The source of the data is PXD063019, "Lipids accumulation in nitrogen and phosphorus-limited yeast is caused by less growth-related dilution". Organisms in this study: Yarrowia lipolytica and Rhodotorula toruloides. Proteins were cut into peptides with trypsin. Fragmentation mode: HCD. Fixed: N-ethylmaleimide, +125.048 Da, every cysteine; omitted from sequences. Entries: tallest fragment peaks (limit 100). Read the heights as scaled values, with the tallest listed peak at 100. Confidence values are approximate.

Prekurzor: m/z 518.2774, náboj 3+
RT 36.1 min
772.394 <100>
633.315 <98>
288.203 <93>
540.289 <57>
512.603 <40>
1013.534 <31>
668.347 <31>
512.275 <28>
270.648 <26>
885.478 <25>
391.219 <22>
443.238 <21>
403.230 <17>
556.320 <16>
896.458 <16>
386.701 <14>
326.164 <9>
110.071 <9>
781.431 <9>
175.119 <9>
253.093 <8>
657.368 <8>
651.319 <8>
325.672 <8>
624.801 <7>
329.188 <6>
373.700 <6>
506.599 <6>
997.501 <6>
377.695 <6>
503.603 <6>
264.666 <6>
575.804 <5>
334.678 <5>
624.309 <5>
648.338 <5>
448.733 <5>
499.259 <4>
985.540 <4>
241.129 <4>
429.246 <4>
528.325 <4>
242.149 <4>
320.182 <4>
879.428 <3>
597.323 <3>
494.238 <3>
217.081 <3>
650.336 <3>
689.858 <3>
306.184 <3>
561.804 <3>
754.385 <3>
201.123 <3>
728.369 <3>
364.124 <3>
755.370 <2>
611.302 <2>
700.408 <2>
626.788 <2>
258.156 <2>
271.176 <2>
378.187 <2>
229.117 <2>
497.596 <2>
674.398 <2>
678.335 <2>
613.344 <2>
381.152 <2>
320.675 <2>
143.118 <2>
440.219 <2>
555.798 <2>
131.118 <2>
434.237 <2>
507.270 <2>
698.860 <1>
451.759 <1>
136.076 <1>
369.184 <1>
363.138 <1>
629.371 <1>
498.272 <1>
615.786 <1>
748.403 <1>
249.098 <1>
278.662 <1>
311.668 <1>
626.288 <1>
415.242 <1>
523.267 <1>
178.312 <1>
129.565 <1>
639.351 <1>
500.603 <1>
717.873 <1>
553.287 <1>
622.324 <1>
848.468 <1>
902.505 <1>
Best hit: TRGQLTDLQHDIR (confidence 0.99)
PTMs: none; Calculated monoisotopic mass: 1551.8118 Da; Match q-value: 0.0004; Protein match: Large ribosomal subunit protein mL49 (FGENESH: predicted gene_5.100, A0A0K3CAB0); Residues: 108-120; Precursor neutral mass: 1551.810 Da; Order not shown by the fragments: T1-R2, G3-Q4
Explained peaks:
  175.119 y1
  288.203 y2
  403.230 y3
  540.289 y4
  270.648 y4++
  668.347 y5
  334.678 y5++
  781.431 y6
  391.219 y6++
  896.458 y7
  448.733 y7++
  997.501 y8
  499.259 y8++
  555.798 y9++
  648.338 y11++
  258.156 b2
  443.238 b4
  556.320 b5
  278.662 b5++
  657.368 b6
  329.188 b6++
  772.394 b7
  386.701 b7++
  885.478 b8
  1013.534 b9
  507.270 b9++
  575.804 b10++
  633.315 b11++
  689.858 b12++
  271.176 y2-NH3
  523.267 y4-NH3
  650.336 y5-H2O
  651.319 y5-NH3
  325.672 y5-H2O++
  326.164 y5-NH3++
  879.428 y7-NH3
  440.219 y7-NH3++
  717.873 y12-NH3++
  241.129 b2-NH3
  639.351 b6-H2O
  320.182 b6-H2O++
  320.675 b6-NH3++
  754.385 b7-H2O
  755.370 b7-NH3
  377.695 b7-H2O++
  378.187 b7-NH3++
  434.237 b8-H2O++
  498.272 b9-H2O++
  624.309 b11-H2O++
  624.801 b11-NH3++
  415.242 a4
  528.325 a5
  629.371 a6
  985.540 a9
  512.275 precursor-H2O+++
  512.603 precursor-NH3+++
  201.123 int DL-CO
  217.081 int TD
  229.117 int DL
  242.149 int QL
  253.093 int HD
  381.152 int QHD
  494.238 int DLQH
  110.071 Imm-H